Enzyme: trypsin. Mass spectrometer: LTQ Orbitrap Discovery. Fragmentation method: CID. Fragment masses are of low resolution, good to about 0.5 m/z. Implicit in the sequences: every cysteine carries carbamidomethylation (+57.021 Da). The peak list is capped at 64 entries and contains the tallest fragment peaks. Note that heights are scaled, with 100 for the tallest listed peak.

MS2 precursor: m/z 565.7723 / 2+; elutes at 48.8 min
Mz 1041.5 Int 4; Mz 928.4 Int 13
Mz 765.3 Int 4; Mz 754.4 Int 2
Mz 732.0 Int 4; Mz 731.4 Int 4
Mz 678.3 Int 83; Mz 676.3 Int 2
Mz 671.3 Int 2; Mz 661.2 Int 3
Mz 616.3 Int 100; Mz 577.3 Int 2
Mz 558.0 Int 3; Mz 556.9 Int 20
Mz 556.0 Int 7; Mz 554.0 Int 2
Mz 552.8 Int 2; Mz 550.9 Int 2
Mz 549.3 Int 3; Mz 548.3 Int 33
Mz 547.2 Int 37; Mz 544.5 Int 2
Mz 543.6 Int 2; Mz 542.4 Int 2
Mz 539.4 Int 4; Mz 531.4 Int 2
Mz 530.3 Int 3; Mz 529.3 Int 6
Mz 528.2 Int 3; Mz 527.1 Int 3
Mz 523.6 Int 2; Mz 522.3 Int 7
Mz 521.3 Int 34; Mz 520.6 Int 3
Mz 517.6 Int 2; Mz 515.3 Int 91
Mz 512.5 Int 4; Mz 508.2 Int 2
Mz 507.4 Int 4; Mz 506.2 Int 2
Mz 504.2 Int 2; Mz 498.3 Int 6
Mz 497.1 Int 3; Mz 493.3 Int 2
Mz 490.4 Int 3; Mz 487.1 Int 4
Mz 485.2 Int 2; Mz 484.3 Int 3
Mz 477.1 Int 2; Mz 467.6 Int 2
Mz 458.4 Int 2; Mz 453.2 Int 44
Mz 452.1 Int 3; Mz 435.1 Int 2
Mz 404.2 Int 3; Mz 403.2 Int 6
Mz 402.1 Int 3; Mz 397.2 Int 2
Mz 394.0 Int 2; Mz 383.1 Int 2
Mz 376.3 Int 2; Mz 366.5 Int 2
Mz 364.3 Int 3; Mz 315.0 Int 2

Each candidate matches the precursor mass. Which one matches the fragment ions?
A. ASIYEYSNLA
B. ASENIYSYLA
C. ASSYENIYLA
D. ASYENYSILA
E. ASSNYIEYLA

Selected: B, ASENIYSYLA. b and y ions matched to peaks: 4 for A, 9 for B, 4 for C, 3 for D and 5 for E.

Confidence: 99%
Peak assignments: b_4 = 402.1, y_4 = 453.2, b_5-NH3 = 498.3, b_5 = 515.3, p-H2O++ = 556.9, y_5 = 616.3, b_6-NH3 = 661.2, b_6 = 678.3, b_7 = 765.3, b_8 = 928.4